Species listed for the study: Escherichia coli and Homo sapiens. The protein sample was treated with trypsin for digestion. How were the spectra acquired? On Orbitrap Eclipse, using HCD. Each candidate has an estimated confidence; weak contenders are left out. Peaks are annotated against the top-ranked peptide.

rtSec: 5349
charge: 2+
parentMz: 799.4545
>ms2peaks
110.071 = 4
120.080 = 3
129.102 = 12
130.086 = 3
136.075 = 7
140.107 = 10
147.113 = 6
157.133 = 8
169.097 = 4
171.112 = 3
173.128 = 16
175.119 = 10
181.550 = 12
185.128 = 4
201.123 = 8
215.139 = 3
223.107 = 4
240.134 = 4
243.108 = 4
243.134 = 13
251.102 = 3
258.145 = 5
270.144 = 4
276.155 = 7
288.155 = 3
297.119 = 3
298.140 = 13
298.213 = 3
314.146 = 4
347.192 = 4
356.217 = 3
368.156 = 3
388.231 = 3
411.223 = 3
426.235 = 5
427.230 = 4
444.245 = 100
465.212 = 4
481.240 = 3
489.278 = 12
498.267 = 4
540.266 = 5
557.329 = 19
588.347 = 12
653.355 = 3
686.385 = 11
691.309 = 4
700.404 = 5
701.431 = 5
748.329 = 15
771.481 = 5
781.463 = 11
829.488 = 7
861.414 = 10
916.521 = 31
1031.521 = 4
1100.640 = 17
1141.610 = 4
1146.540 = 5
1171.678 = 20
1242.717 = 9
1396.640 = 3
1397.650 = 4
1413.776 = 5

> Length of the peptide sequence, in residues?
The peptide is 15 residues long.

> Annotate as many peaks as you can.
175.119: y1 +R | 388.231: y3 +NV | 489.278: y4 +T | 588.347: y5 +V | 701.431: y6 +I | 829.488: y7 +Q | 916.521: y8 +S | 1100.640: y9 +K(prop) | 1171.678: y10 +A | 1242.717: y11 +A | 1413.776: y13 +GN | 185.128: b2 +AI | 427.230: b5 +GNA | 498.267: b6 +A | 481.240: b6-17 | 157.133: a2 | 243.108: int GNA | 314.146: int GNAA

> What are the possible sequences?
AIGNAAK(prop)SQIVTNVR
Certainty: 90%

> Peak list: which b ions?
b2, b5 and b6.

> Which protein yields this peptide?
Heat shock 70 kDa protein 4L (HSPA4L, O95757, Homo sapiens), residues 47 to 61.

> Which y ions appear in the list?
y1, y3, y4, y5, y6, y7, y8, y9, y10, y11 and y13.